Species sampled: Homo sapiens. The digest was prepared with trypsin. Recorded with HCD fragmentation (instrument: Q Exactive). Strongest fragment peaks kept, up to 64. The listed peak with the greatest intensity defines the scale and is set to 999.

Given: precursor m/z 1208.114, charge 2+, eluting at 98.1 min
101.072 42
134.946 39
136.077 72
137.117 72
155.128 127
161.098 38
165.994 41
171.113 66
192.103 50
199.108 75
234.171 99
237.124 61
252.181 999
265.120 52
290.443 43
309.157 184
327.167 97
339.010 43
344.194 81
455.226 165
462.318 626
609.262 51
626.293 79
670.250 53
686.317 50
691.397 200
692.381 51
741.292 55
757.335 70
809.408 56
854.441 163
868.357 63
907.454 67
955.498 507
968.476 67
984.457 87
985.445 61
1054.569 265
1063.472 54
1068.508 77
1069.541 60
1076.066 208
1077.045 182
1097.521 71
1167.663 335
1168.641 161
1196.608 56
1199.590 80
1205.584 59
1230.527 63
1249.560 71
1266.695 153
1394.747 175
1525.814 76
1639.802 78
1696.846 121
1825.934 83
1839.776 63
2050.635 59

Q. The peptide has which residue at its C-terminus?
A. It is lysine (K).

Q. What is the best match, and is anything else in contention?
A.
#1 YTPTQQGNMQVLVTYGGDPIPK(+8): 99%

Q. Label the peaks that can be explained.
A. 101.072 immonium Q | 136.077 immonium Y | 137.117 y_1-H2O | 155.128 y_1 | 171.113 int. TP-CO | 199.108 int. TP | 234.171 y_2-H2O | 237.124 a_2 | 252.181 y_2 | 265.120 b_2 | 309.157 int. PTQ-H2O | 327.167 int. PTQ | 455.226 int. PTQQ | 462.318 y_4 | 626.293 int. PTQQGN | 691.397 y_7 | 854.441 y_8 | 955.498 y_9 | 968.476 y_18-NH3++ | 1054.569 y_10 | 1076.066 y_20++ | 1167.663 y_11 | 1199.590 precursor-NH3++ | 1266.695 y_12 | 1525.814 y_14

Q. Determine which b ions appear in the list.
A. b2.

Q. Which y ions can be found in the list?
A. y1, y2, y4, y7, y8, y9, y10, y11, y12, y14 and y20.

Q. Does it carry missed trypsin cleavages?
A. No, none.